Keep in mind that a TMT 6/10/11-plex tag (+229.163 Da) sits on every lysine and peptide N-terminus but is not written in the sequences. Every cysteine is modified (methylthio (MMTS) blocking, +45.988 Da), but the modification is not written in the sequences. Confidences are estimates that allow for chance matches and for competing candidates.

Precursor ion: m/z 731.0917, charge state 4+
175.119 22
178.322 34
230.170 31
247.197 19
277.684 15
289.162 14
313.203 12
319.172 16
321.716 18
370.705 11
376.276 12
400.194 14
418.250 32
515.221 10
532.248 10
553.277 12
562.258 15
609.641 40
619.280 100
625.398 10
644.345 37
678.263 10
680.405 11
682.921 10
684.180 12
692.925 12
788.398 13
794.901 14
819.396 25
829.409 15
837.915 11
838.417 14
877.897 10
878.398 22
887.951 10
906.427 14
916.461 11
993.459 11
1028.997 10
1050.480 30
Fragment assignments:
m/z 175.119: y1
m/z 319.172: y3
m/z 562.258: y5
m/z 619.280: y6
m/z 819.396: y8
m/z 906.427: y9
m/z 993.459: y10
m/z 1050.480: y11
m/z 418.250: b2
m/z 644.345: b4
m/z 788.398: b6
m/z 837.915: b12-H3PO4++
m/z 877.897: b12-H2O++
m/z 878.398: b12-NH3++
m/z 230.170: cleaved tag
m/z 838.417: b12-H3PO4++ M+1
Best candidate: STPESGES(ph)DKESVGSSSLGNEGSR [possible] or STPESGESDKES(ph)VGSSSLGNEGSR [possible]
The doubt is over which residue is modified.
Protein match: OTU domain-containing protein 7B (Otud7b, B2RUR8); Protein's organism: Mus musculus

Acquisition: The sample was taken from Mus musculus. Tissue proteins extracted, trypsin digested, TMT 10-plex labeled and pooled; acetyl-lysine immunoaffinity enrichment, then TiO2 phosphopeptide enrichment of flow-through; 2D nanoLC-MS/MS on Dionex UltiMate 3000 with Orbitrap Fusion Lumos, MS2 quantification. The sample: strain: C57BL/6J; material: quadriceps muscle; extract: TiO2 phosphopeptide enrichment (acetyl-lysine flow-through); sex: male; mixed groups: young, aged, aged + Corylin, pooled reference. Protein digestion was performed with trypsin. Measured on Orbitrap Fusion Lumos.